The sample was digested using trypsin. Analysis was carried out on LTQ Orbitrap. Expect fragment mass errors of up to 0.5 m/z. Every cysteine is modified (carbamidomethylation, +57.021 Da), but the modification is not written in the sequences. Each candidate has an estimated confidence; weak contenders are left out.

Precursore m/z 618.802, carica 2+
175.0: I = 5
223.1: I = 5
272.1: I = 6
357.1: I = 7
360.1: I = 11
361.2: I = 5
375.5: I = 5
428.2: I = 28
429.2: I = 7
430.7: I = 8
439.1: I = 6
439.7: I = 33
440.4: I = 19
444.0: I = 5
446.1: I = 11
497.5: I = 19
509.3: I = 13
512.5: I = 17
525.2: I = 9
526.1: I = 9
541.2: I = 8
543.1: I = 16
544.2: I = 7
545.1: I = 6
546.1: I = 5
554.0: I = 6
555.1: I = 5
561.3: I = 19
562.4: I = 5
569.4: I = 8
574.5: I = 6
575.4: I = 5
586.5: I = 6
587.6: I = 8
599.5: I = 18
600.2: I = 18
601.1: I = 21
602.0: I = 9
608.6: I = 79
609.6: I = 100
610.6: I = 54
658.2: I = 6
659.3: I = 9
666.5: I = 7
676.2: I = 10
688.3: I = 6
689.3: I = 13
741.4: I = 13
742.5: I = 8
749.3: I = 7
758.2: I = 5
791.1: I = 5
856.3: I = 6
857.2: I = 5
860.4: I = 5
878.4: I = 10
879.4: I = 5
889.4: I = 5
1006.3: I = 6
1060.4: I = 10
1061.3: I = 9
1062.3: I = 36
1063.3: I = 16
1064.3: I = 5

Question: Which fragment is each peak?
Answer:
y1 +R	175.0
y3 +RD	446.1
y8++	512.5
y9++ +N	569.4
b7	791.1
b9 +RD	1062.3
y2-H2O	272.1
y3-H2O	428.2
y6-NH3	758.2
y8-NH3	1006.3
b4-H2O	444.0
y4-H2O or b5-H2O	543.1
b5 or y4	561.3
b6-NH3 or y5-NH3	659.3
y5 or b6	676.2
prec-H2O++	609.6
b9 13C	1063.3

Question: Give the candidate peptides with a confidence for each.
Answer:
- VNFTVDDRDR [0.99]

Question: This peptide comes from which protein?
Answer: Outer membrane protein assembly factor BamC (bamC, A0A7X2LAC6, Ralstonia pickettii), residues 309 to 318 (not unique: other genes encoding it, 1).

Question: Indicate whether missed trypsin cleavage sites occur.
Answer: Cleavage was missed after R8, for a total of 1.

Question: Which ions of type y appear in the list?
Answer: y1, y3, y8 and y9.

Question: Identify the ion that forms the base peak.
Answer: m/z 609.6 is labelled prec-H2O++, which refers to the whole peptide after loss of water.